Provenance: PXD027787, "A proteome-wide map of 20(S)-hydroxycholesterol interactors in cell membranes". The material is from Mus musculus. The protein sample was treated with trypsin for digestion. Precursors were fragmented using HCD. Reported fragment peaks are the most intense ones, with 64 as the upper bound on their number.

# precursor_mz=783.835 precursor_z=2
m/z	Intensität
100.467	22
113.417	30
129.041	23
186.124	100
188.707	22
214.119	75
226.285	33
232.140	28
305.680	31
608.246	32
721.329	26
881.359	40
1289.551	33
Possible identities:
  NVETNQC(+57.02)LDNM(+15.99)GR 90%
Mods: carbamidomethylation on C7 and oxidation on M11 | Monoisotopic mass: 1565.6562 Da | Share of listed intensity explained: 67% | Source protein: Polypeptide N-acetylgalactosaminyltransferase 13 (Galnt13, Q8CF93) | Taxon: Mus musculus | Residues whose order the peaks leave open: N1-V2, E3-Q6, D9-M11, G12-R13
Fragment assignments:
a2	186.124
b2	214.119
y7	881.359
y11-CH4SO	1289.551
y5	608.246
y2	232.140
y6	721.329